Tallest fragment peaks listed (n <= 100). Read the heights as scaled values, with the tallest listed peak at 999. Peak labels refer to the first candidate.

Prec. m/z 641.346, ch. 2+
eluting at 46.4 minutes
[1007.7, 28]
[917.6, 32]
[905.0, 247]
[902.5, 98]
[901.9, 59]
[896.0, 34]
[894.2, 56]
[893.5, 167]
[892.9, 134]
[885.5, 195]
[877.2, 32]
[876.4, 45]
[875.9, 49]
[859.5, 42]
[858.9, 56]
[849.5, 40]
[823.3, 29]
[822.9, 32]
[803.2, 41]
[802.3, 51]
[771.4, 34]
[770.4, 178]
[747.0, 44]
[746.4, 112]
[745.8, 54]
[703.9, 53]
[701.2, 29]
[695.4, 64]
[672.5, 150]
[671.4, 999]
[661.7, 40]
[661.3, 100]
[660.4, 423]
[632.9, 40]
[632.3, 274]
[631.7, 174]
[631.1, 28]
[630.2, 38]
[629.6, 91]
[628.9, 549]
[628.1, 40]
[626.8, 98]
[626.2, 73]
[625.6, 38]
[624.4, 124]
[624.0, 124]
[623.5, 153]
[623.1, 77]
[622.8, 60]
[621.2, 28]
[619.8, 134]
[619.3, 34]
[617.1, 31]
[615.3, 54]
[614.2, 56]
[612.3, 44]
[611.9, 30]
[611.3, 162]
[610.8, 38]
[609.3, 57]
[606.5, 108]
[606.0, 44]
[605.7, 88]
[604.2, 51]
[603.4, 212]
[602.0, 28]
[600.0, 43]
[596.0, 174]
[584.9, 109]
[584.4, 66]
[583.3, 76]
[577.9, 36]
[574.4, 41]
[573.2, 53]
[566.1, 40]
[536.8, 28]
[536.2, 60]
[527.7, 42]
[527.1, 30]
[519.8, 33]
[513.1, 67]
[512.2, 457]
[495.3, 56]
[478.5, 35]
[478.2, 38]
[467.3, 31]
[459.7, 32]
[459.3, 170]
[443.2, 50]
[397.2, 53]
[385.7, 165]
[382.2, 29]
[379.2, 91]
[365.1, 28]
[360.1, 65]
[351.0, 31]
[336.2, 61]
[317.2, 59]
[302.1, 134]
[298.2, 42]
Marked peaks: 671.4 is y6; 512.2 is b5; 632.3 is precursor-18(2+); 885.5 is y8; 770.4 is y7; 459.3 is y4; 385.7 is y7(2+); 611.3 is b6; 672.5 is y6+i; 379.2 is b4-18; 513.1 is b5+i; 495.3 is b5-17; 397.2 is b4; 298.2 is b3; 574.4 is y5; 771.4 is y7+i
First choice: [-17.0265]-QVSVDVPDVKGR
Confidence: 0.99
Theoretical neutral mass: 1280.6725 Da
Intensity explained: 33%
Observed mass: 1280.677 Da
Order not shown by the fragments: Q1-S3, V9-R12

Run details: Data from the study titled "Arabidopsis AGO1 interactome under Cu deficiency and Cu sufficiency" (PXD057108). The specimen is from Arabidopsis thaliana. Enzyme used for proteolysis: trypsin. Mass spectrometer: Orbitrap Fusion. Fragmentation method: CID. Expect fragment mass errors of up to 0.5 m/z.